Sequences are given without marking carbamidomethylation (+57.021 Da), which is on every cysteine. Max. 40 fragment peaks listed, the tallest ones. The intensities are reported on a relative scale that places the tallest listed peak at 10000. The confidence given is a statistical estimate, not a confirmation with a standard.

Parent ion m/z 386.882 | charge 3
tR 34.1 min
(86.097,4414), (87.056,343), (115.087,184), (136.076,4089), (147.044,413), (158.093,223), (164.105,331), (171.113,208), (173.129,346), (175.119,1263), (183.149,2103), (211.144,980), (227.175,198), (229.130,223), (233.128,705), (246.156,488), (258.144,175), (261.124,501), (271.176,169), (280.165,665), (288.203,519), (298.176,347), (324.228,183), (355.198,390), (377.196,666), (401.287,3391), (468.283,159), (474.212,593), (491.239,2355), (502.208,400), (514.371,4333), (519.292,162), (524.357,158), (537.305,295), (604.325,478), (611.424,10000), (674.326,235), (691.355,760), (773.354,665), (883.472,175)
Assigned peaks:
imm L/I 86.097
y4 491.239
y1 175.119
y6 691.355
y3 377.196
int(SPL-H2O) 280.165
y4-NH3 474.212
y2 246.156
y5 604.325
b4 355.198
int(SPL) 298.176
imm N 87.056
b6-H2O 537.305
y6-NH3 674.326
y2-NH3 229.130
y1-NH3 158.093
b2 171.113
b3 258.144
b5 468.283
Likeliest peptide: LGSPLSLNMAR (confidence 0.99)
Modifications: none
Elemental formula: C49H87N15O15S
Bonds covered: 9 of 10
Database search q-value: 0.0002

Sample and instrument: Enzymatic digestion was performed using trypsin. Instrument for these spectra: Q Exactive Plus.